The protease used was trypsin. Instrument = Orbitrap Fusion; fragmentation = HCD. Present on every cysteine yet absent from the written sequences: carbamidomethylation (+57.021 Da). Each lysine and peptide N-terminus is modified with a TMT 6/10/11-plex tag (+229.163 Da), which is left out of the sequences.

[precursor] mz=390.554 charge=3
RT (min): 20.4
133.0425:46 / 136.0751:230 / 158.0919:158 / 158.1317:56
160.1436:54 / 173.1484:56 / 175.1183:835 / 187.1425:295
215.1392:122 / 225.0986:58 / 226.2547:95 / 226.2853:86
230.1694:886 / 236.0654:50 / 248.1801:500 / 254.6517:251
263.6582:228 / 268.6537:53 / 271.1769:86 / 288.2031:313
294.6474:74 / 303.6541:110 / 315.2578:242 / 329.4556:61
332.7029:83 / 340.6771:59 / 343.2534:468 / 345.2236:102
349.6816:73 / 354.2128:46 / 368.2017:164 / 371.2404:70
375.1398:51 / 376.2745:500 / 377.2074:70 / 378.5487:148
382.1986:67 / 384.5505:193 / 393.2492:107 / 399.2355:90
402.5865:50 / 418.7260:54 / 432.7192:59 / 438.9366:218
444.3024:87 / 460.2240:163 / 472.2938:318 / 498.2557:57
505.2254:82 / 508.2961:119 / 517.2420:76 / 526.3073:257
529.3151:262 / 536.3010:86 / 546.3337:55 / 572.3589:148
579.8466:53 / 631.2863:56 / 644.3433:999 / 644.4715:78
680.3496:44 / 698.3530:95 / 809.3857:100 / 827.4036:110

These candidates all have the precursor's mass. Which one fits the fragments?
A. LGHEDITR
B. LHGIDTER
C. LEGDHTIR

C: LEGDHTIR.

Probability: 99%
Assignments:
- y1-NH3, 158.0919
- y1, 175.1183
- internal TI-CO, 187.1425
- internal TI, 215.1392
- whole tag, 230.1694
- y4-H2O²⁺, 254.6517
- y4²⁺, 263.6582
- y2-NH3, 271.1769
- y2, 288.2031
- a1, 315.2578
- y6-H2O²⁺, 340.6771
- b1, 343.2534
- y6²⁺, 349.6816
- y3-H2O, 371.2404
- b5-H2O²⁺, 382.1986
- p-H2O³⁺, 384.5505
- b6-H2O²⁺, 432.7192
- a2, 444.3024
- b2, 472.2938
- y4-H2O, 508.2961
- y4, 526.3073
- b3, 529.3151
- b4, 644.3433
- y6-H2O, 680.3496
- y6, 698.3530
- y7-H2O, 809.3857
- y7, 827.4036